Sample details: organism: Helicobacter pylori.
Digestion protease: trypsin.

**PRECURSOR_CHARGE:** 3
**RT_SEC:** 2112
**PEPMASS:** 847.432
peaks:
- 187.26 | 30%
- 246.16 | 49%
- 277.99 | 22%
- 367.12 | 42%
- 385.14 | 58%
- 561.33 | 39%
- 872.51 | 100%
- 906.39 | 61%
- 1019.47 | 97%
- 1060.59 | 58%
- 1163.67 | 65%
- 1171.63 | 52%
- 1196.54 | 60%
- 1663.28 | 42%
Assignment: M(+15.99)STEELAQIYAVQSTPTIVLSDK - low, 60%
Precursor neutral mass: 2539.274 Da
Annotation: y5 at 561.33 | y8 at 872.51 | b8 at 906.39 | b9 at 1019.47 | y10 at 1060.59 | y11-NH3 at 1171.63